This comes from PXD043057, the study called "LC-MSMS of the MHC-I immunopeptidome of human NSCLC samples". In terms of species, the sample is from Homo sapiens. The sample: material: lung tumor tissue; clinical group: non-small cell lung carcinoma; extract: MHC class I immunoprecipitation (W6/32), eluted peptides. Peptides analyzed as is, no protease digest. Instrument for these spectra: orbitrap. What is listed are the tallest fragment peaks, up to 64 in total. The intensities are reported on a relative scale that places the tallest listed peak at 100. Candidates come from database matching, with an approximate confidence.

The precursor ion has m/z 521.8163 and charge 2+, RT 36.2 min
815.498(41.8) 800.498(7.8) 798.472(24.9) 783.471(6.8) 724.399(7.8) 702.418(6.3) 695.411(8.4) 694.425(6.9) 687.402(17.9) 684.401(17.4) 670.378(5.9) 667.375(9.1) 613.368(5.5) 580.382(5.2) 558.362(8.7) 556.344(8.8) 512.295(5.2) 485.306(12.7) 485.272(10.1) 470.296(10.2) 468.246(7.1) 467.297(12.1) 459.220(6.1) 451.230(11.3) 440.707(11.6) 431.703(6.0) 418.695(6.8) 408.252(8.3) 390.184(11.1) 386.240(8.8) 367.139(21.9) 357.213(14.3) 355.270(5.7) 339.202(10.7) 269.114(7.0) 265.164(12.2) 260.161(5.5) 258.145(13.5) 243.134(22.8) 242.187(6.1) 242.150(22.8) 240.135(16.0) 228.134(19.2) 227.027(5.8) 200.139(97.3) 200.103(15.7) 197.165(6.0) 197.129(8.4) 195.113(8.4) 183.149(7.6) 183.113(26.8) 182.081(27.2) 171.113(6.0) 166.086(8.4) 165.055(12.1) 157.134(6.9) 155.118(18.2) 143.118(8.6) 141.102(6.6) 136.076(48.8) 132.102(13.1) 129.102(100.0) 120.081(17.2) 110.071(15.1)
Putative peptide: NLKEKVAQL [99%]
PTMs: none
Calculated monoisotopic mass: 1041.6182 Da
Mass error: -0.2 ppm
Matched intensity: 40%
Bonds covered: 6 of 8
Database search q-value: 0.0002
Taxon: Homo sapiens
Neutral mass: 1041.618 Da
Order not fixed by the main ion series: N1-L2, V6-A7
Assigned peaks:
a2: 200.139
y7: 815.498
y7-NH3: 798.472
y2-H2O: 242.150
y2-NH3: 243.134
b2: 228.134
y6: 687.402
int. EKV: 357.213
y1: 132.102
int. KEKV: 485.306
b3-NH3: 339.202
b4: 485.272
int. KEK: 386.240
y5: 558.362
b6-NH3: 695.411
y7(2+): 408.252
b4-NH3: 468.246
b6-H2O: 694.425
b7: 783.471
y6-NH3: 670.378
b5: 613.368
y2: 260.161